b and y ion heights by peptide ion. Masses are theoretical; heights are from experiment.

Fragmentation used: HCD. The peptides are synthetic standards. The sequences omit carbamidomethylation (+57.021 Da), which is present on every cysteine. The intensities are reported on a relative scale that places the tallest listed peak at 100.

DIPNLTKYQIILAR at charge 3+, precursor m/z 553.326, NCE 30
{175.119, 7} y1
{229.118, 13} b2
{236.666, 3} y4++
{246.156, 10} y2
{293.208, 1} y5++
{326.171, 1} b3
{359.240, 30} y3
{472.324, 49} y4
{585.408, 31} y5
{650.369, 5} b11++
{666.904, 5} y11++
{706.911, 16} b12++
{713.467, 12} y6
{715.430, 100} y12++
{876.530, 17} y7
{1332.800, 1} y11

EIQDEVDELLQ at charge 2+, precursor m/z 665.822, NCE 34
{147.076, 100} y1
{243.134, 12} b2
{260.160, 31} y2
{371.193, 5} b3
{373.245, 1} y3
{486.219, 6} b4
{615.262, 10} b5
{714.330, 6} b6
{829.357, 7} b7
{958.400, 8} b8
{1071.484, 2} b9

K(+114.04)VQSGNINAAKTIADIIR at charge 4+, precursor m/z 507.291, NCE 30
{175.119, 13} y1
{288.203, 19} y2
{342.214, 17} b2
{364.688, 8} b6++
{401.287, 18} y3
{421.230, 5} b7++
{465.293, 17} y8++
{470.272, 18} b3
{500.811, 20} y9++
{513.770, 7} b9++
{516.314, 29} y4
{536.330, 41} y10++
{557.304, 8} b4
{587.351, 49} y5
{593.351, 100} y11++
{614.326, 19} b5
{649.893, 14} y12++
{663.860, 9} b12++
{700.435, 24} y6
{706.915, 10} y13++
{728.369, 57} b6
{735.425, 9} y14++
{778.941, 18} y15++
{801.483, 56} y7
{841.453, 7} b7
{929.578, 15} y8
{1000.615, 9} y9

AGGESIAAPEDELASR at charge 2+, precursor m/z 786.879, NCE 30
{129.066, 1} b2
{175.119, 3} y1
{186.087, 6} b3
{262.151, 3} y2
{315.130, 15} b4
{333.188, 3} y3
{402.162, 9} b5
{446.272, 4} y4
{458.722, 3} y8++
{494.241, 1} y9++
{515.246, 5} b6
{575.315, 11} y5
{586.283, 6} b7
{657.320, 4} b8
{690.342, 5} y6
{819.384, 2} y7
{916.437, 100} y8
{987.474, 49} y9
{1058.511, 71} y10
{1171.595, 10} y11
{1258.627, 10} y12

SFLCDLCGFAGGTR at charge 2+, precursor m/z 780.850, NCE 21
{175.119, 20} y1
{235.108, 48} b2
{276.167, 5} y2
{333.188, 10} y3
{348.192, 30} b3
{390.210, 38} y4
{461.247, 40} y5
{508.222, 15} b4
{607.258, 38} y11++
{608.315, 12} y6
{623.249, 15} b5
{663.800, 100} y12++
{665.337, 60} y7
{736.333, 22} b6
{737.334, 12} y13++
{825.367, 75} y8
{896.364, 18} b7
{938.451, 30} y9
{953.386, 5} b8
{1053.478, 50} y10
{1100.454, 12} b9
{1171.491, 10} b10
{1213.509, 60} y11
{1228.513, 5} b11
{1326.593, 15} y12